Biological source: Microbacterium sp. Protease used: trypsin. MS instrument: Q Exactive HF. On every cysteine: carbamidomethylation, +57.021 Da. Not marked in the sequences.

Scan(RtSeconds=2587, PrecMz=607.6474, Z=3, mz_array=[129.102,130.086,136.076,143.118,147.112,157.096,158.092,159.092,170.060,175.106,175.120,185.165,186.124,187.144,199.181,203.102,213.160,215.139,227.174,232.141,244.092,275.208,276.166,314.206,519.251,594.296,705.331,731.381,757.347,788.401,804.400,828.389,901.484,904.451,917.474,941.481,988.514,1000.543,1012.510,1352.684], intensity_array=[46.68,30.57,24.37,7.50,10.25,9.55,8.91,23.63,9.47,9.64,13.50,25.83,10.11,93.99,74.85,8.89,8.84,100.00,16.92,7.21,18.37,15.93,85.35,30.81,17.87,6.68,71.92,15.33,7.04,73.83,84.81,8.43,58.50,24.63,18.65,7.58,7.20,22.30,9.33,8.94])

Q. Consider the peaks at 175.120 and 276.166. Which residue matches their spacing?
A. The gap comes to 101.046. The residue that fits is threonine (T), residue mass 101.048.

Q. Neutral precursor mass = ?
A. 1819.920 Da, i.e. (m/z − 1.00728) × 3.

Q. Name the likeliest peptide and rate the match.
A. TTGKPAYNAIVWQDTR
Probability: 99%
Runners-up: none

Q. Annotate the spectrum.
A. 175.120 is y1, 276.166 is y2, 519.251 is y4, 705.331 is y5, 804.400 is y6, 988.514 is y8, 203.102 is b2, 904.451 is b9, 158.092 is y1-NH3, 175.106 is a2, 136.076 is immonium Y, 159.092 is immonium W
Further peaks fit a co-eluting peptide: IINEPTAAALAYGM(ox)DKK [z=3] - 147.112 is y1, 227.174 is b2, 275.208 is y2, 828.389 is y7, 941.481 is y8, 1012.510 is y9, 1352.684 is y13